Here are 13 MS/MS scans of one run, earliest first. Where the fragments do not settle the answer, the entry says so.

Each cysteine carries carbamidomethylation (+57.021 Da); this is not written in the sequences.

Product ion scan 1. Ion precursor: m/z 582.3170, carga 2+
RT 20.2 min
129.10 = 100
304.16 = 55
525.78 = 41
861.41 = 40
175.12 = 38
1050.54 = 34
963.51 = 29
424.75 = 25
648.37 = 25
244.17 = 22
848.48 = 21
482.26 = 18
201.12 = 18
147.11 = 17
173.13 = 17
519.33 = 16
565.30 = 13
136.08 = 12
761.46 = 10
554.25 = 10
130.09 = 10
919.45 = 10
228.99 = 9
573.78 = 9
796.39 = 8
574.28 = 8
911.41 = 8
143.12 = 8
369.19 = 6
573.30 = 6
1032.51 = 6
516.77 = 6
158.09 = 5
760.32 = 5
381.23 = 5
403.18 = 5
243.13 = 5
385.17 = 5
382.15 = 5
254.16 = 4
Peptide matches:
- LSDSLETTK(+14.02)R (85%)
Precursor mass error: +0.1 ppm
Precursor neutral mass: 1162.619 Da
Ions assigned: y1-NH3 at 158.09, a2 at 173.13, y1 at 175.12, b2 at 201.12, int(LE) at 243.13, int(TK(+14.02)) at 244.17, y6^2 at 381.23, b4-H2O at 385.17, b4 at 403.18, y7^2 at 424.75, y8^2 at 482.26, y9-H2O^2 at 516.77, y4 at 519.33, y9^2 at 525.78, y5 at 648.37, y6 at 761.46, y7 at 848.48, y8 at 963.51, y9 at 1050.54

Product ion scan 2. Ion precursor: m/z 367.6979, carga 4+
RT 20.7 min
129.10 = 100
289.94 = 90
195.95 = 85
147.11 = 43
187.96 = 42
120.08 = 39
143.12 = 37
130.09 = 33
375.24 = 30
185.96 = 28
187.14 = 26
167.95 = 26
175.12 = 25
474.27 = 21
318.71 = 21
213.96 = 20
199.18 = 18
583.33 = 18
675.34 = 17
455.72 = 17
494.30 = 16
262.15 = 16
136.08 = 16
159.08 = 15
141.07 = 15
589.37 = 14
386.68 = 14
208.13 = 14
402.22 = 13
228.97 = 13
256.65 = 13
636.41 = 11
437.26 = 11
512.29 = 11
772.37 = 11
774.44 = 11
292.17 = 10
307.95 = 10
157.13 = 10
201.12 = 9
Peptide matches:
- K(+14.02)YHEEALAHLSR (80%)
Precursor neutral mass: 1466.762 Da
Ions assigned: Imm-Y at 136.08, y1 at 175.12, y4^2 at 256.65, y2 at 262.15, y5^2 at 292.17, y3 at 375.24, b6^2 at 386.68, y4 at 512.29, y5 at 583.33, b6 at 772.37

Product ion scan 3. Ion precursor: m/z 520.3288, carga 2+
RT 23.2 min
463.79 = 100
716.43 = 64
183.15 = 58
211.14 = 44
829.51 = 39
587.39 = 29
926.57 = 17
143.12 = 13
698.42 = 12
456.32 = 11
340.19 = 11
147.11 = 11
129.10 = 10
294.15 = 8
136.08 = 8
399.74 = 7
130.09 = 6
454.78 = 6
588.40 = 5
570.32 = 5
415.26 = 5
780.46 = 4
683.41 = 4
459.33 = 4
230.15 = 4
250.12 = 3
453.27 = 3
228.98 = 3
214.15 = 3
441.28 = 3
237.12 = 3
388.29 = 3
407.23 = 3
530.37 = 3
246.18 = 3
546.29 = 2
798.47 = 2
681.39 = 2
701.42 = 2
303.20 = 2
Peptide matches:
- IPIEGAAK(+14.02)VK (90%)
Precursor mass error: -0.7 ppm
Precursor neutral mass: 1038.643 Da
Ions assigned: y1-H2O at 129.10, y1-NH3 at 130.09, y1 at 147.11, a2 at 183.15, b2 at 211.14, int(AK(+14.02)) at 214.15, y2 at 246.18, int(PIE) at 340.19, y3 at 388.29, y8^2 at 415.26, b4 at 453.27, y9-H2O^2 at 454.78, y4 at 459.33, y9^2 at 463.79, y5 at 530.37, y6 at 587.39, y7-H2O at 698.42, y7 at 716.43, y8 at 829.51, y9 at 926.57

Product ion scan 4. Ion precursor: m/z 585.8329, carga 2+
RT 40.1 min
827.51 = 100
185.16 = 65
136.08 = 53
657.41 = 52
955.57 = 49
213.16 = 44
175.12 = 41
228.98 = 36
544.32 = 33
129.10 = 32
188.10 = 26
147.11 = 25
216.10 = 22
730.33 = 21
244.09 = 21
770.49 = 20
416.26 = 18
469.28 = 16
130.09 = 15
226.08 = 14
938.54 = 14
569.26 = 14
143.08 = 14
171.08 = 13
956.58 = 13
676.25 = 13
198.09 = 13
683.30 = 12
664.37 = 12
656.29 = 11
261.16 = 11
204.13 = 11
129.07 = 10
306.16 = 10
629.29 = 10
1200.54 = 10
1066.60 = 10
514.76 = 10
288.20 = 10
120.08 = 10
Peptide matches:
- NTQGLLQQLR (99%)
Precursor mass error: -0.4 ppm
Precursor neutral mass: 1169.651 Da
Termini: one end was not made by the enzyme
Ions assigned: y1 at 175.12, a2 at 188.10, b2-H2O at 198.09, b2 at 216.10, y2 at 288.20, y3 at 416.26, y4 at 544.32, y5 at 657.41, y6 at 770.49, y7 at 827.51, y8-NH3 at 938.54, y8 at 955.57

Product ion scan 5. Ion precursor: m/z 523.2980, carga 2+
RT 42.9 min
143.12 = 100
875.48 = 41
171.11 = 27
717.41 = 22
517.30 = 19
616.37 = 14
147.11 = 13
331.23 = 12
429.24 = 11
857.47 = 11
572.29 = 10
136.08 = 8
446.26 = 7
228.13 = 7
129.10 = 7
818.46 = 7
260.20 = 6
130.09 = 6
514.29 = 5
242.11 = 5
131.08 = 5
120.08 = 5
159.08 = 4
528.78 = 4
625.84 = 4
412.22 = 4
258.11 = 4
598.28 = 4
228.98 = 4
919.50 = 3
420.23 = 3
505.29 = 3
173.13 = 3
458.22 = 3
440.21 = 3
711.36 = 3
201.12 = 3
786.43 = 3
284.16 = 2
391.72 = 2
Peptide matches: no peptide assigned
Precursor neutral mass: 1044.581 Da

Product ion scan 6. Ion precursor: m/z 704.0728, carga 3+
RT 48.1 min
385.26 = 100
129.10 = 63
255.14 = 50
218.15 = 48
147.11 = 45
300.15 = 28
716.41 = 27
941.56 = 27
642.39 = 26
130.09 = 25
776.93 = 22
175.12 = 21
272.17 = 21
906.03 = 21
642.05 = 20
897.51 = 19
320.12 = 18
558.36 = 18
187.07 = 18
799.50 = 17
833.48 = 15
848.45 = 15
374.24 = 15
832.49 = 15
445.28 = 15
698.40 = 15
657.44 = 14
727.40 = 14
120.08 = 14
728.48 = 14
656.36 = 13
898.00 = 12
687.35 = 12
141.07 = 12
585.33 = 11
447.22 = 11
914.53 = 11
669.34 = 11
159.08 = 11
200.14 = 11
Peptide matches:
- AN(+0.98)LFIRPKPGTDAAVLAGVAK (98%)
Precursor mass error: +0.9 ppm
Precursor neutral mass: 2109.197 Da
Ions assigned: Imm-F at 120.08, y1-H2O at 129.10, y1-NH3 at 130.09, y1 at 147.11, a2 at 159.08, b2 at 187.07, y2-H2O at 200.14, y2 at 218.15, b3 at 300.15, y4 at 374.24, y5 at 445.28, b4 at 447.22, y6 at 558.36, y13^2 at 585.33, y19^3 at 642.05, y19^3 M+1 at 642.39, b12^2 at 656.36, y7 at 657.44, parent-NH3^3 at 698.40, b6 at 716.41, b14^2 at 727.40, y8 at 728.48, b15^2 at 776.93, y9 at 799.50, y17^2 at 832.49, b16^2 at 833.48, y18^2 at 906.03, y10 at 914.53, b8 at 941.56

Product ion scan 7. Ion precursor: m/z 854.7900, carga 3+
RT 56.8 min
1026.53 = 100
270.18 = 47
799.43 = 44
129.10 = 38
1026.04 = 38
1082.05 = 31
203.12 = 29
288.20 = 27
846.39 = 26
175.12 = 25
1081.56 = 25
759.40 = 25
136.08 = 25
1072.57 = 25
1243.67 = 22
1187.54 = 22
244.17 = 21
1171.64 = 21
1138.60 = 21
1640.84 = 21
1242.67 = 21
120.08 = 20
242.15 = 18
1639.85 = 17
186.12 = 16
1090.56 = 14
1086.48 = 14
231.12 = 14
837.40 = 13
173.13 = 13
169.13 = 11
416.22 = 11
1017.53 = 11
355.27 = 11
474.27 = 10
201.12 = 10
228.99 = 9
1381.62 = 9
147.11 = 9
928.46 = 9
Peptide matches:
- GKTPPELIQQVIEYGK(+14.02)QGYSANK (15%)
- GKTPPELIQQVIE(+14.02)YGKQGYSANK (5%)
- GKTPPE(+14.02)LIQQVIEYGKQGYSANK (5%)
Same sequence; the site is what is uncertain.
Precursor neutral mass: 2561.348 Da
Ions assigned (first sequence): y1-H2O at 129.10, Imm-Y at 136.08, y1 at 147.11, b2 at 186.12, b9-NH3^2 at 474.27, y20^3 at 759.40, b19^2 at 1072.57, y19-NH3^2 at 1081.56, y20^2 at 1138.60

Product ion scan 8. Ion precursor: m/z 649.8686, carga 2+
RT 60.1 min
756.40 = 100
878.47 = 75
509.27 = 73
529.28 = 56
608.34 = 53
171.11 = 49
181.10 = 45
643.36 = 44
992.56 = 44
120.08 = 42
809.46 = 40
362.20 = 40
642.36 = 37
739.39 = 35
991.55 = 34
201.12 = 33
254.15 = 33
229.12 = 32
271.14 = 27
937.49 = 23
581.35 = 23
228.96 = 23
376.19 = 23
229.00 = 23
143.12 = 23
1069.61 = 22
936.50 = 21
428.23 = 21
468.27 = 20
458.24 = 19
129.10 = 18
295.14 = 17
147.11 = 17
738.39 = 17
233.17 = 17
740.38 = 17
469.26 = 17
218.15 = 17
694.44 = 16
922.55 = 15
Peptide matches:
- VEFIDILGHVR picked at isotope +1 (99%)
Precursor neutral mass: 1297.723 Da (M+1 peak)
Ions assigned: Imm-F at 120.08, a2 at 201.12, b2 at 229.12, b3 at 376.19, y4 at 468.27, y5 at 581.35, y6 at 694.44, y7 at 809.46, y8 at 922.55, y9 at 1069.61

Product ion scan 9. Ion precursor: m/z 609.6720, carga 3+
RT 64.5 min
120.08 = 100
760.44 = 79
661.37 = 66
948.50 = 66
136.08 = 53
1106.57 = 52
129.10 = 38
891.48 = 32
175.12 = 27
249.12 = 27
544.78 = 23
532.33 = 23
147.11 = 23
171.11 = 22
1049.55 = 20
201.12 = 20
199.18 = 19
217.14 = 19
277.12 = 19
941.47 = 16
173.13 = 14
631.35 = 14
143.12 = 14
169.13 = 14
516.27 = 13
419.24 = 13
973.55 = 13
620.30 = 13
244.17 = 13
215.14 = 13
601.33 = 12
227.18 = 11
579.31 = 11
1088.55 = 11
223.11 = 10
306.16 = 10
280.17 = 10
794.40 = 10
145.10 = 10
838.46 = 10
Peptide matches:
- NAPSIIFIDEIDAIAPK (20%)
- LSPDLLTAIAKQAEAER picked at isotope +1 (15%)
More than one peptide fits the precursor and some of the fragments.
Precursor neutral mass: 1825.994 Da
Ions assigned (first sequence): Imm-F at 120.08, y1-H2O at 129.10, y1 at 147.11, y2 at 244.17, b6-NH3 at 579.31, y8-H2O at 838.46

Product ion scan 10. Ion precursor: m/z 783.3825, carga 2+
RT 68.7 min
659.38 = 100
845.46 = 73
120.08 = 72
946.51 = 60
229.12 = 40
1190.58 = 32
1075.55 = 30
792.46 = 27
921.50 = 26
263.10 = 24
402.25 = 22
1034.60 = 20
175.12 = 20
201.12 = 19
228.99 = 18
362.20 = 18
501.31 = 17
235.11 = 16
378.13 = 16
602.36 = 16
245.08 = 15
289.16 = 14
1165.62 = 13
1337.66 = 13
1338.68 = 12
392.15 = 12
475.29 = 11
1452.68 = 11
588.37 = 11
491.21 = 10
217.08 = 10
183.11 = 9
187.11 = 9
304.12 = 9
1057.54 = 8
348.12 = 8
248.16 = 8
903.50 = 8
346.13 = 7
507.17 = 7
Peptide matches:
- FDLDETWGTVINR (75%)
Precursor neutral mass: 1564.750 Da
Ions assigned: Imm-F at 120.08, y1 at 175.12, int(TV-H2O) at 183.11, int(TV) at 201.12, int(DE-CO) at 217.08, int(DL) at 229.12, a2 at 235.11, int(DE) at 245.08, b2 at 263.10, y2 at 289.16, int(DET) at 346.13, y3 at 402.25, b4 at 491.21, y4 at 501.31, y5 at 602.36, y6 at 659.38, y7 at 845.46, y8 at 946.51, y9-H2O at 1057.54, y9 at 1075.55, y10 at 1190.58

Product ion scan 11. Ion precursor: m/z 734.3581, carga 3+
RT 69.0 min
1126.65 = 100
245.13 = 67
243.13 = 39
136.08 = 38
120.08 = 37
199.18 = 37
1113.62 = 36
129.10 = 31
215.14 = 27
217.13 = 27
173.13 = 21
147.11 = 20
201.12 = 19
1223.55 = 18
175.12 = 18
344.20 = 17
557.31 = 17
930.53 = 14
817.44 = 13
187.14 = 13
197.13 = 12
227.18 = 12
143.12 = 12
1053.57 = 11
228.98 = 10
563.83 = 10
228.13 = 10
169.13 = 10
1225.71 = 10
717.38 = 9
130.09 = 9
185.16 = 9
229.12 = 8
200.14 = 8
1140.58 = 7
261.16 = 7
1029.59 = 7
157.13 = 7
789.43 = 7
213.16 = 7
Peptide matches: unassigned
Precursor neutral mass: 2200.052 Da

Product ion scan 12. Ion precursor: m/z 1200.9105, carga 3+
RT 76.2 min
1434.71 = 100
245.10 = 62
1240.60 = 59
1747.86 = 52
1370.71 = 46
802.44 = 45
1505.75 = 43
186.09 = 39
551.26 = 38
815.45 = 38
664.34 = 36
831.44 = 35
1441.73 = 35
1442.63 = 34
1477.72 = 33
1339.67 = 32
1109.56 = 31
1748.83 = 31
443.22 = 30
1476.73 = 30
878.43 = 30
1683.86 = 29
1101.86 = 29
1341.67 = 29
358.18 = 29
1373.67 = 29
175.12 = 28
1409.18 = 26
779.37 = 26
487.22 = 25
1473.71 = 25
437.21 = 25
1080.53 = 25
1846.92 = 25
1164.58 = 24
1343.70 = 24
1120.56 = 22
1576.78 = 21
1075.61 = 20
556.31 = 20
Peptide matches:
- GGALPMIEAGVM(+15.99)EGVDYVFGLHVMSGYPSGTLATR picked at isotope +2 (40%)
- GGALPM(+15.99)IEAGVMEGVDYVFGLHVMSGYPSGTLATR picked at isotope +2 (15%)
Same sequence; the site is what is uncertain.
Precursor neutral mass: 3599.710 Da (M+2 peak)
Ions assigned (first sequence): y1 at 175.12, b3 at 186.09, y8 at 802.44, y11 at 1109.56, y12 at 1240.60, y13 at 1339.67, y14 at 1476.73, y14 M+1 at 1477.72

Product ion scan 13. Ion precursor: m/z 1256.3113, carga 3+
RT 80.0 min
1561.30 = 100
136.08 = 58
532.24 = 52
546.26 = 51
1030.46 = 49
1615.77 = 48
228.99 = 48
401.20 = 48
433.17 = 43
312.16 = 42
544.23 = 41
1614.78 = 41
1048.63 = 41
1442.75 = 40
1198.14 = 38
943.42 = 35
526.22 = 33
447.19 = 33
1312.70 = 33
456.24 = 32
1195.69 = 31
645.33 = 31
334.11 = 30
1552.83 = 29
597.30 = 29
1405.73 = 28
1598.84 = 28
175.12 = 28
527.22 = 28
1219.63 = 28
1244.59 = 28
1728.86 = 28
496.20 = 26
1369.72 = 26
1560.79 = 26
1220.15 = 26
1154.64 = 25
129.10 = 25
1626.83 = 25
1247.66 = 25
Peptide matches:
- VVSDMIPDVWVSPTLVAEVIGAEITISPLHTCCR picked at isotope +2 (60%)
Precursor neutral mass: 3765.912 Da (M+2 peak)
Ions assigned: y1 at 175.12, int(PDV) at 312.16, int(SDM) at 334.11, b4 at 401.20, int(VSDM) at 433.17, int(SDMI) at 447.19, b5 at 532.24, int(PDVWV) at 597.30, b6 at 645.33, y7 at 943.42, y8 at 1030.46, y10 at 1244.59, y28^2 at 1560.79, y28^2 M+1 at 1561.30, y14 at 1614.78, y14 M+1 at 1615.77

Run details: Digestion of the proteins employed trypsin. How were the spectra acquired? On Orbitrap Exploris 480, using HCD.